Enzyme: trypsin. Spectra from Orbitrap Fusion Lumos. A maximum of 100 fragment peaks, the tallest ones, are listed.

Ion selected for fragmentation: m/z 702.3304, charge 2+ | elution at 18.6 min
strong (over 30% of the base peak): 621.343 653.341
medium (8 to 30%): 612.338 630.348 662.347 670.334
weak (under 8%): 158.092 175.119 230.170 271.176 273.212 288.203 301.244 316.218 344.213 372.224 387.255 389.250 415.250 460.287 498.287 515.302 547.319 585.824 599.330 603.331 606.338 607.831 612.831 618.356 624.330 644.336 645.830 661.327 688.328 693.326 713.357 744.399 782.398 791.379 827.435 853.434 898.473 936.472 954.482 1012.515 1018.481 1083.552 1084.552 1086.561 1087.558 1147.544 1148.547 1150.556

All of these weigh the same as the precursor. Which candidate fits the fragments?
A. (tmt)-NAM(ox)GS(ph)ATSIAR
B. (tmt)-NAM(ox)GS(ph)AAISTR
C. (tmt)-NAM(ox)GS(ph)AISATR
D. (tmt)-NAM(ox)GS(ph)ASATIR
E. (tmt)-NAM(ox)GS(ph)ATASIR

The answer is D, (tmt)-NAM(ox)GS(ph)ASATIR. b and y ions matched in the spectrum: 5 for A, 5 for B, 5 for C, 8 for D and 6 for E.

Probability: 0.99
What each peak is: 175.119 y1; 288.203 y2; 389.250 y3; 460.287 y4; 547.319 y5; 618.356 y6; 344.213 b1; 415.250 b2; 158.092 y1-NH3; 271.176 y2-NH3; 372.224 y3-NH3; 744.399 y8-H3PO4; 498.287 b3-CH4SO; 688.328 b5-H3PO4; 1018.481 b9-H3PO4; 316.218 a1; 387.255 a2; 653.341 prec-H3PO4(2+); 670.334 prec-CH4SO(2+); 693.326 prec-H2O(2+); 230.170 tag ion